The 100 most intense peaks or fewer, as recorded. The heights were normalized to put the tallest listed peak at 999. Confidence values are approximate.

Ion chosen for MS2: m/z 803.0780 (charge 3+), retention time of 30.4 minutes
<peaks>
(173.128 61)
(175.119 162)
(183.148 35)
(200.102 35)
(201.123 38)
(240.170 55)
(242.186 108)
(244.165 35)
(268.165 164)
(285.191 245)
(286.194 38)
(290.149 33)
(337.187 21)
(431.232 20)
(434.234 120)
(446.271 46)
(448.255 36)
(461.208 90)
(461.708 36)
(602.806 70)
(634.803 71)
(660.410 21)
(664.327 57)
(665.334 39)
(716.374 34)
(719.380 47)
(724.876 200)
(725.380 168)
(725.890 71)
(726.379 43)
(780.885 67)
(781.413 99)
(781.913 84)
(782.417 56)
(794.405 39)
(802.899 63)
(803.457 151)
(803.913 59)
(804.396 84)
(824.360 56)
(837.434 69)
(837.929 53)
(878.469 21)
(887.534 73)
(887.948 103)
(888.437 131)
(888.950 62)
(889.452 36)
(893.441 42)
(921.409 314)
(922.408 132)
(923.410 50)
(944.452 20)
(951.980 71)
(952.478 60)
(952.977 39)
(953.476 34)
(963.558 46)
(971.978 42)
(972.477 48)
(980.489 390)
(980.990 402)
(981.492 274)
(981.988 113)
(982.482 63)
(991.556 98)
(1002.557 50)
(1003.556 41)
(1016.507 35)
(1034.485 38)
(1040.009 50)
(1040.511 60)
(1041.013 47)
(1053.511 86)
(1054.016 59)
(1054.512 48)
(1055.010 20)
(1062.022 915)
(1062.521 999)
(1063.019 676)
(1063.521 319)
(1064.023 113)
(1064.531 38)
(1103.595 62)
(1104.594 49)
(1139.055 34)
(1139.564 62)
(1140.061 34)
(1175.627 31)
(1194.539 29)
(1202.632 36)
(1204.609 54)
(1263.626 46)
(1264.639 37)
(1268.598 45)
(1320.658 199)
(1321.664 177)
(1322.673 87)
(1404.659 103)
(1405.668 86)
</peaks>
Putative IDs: {"(carb)-LKYGQTIRPIC(cam)LPC(cam)TEGTTR": "very strong, 99%"}
Mods: carbamylation on the N-terminus, carbamidomethylation on C11 and carbamidomethylation on C14 | Calculated monoisotopic mass: 2406.2148 Da | Mass error: -1.1 ppm | Share of listed intensity explained: 64% | Bond coverage: 13 of 19 | Protein: Complement factor B (CFB, P00751) | Location: 586-605 | Organism: Homo sapiens
Explained peaks: 175.119 -> y1, 434.234 -> y4, 664.327 -> y6, 824.360 -> y7, 921.409 -> y8, 461.208 -> y8++, 1034.485 -> y9, 1404.659 -> y12, 780.885 -> y13++, 837.434 -> y14++, 887.948 -> y15++, 951.980 -> y16++, 980.489 -> y17++, 1062.022 -> y18++, 285.191 -> b2, 448.255 -> b3, 971.978 -> y17-NH3++, 1053.511 -> y18-NH3++, 268.165 -> b2-NH3, 431.232 -> b3-NH3, 716.374 -> b6-H2O, 286.194 -> b2 iso1, 461.708 -> y8++ iso1, 665.334 -> y6 iso1, 837.929 -> y14++ iso1, 922.408 -> y8 iso1, 923.410 -> y8 iso2, 952.478 -> y16++ iso1, 952.977 -> y16++ iso2, 953.476 -> y16++ iso3, 972.477 -> y17-NH3++ iso1, 980.990 -> y17++ iso1, 981.492 -> y17++ iso2, 981.988 -> y17++ iso3, 1054.016 -> y18-NH3++ iso1, 1054.512 -> y18-NH3++ iso2, 1055.010 -> y18-NH3++ iso3, 1062.521 -> y18++ iso1, 1063.019 -> y18++ iso2, 1063.521 -> y18++ iso3, 1405.668 -> y12 iso1

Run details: The origin of the sample is Homo sapiens. Sample conditions: material: lung tissue; clinical group: lung squamous cell carcinoma tumor; method: label-free LC-MS/MS, Q Exactive, basic reversed-phase fractionation; fraction: bRPLC fraction 07. Cleavage enzyme: trypsin. Note that fragmentation was by HCD.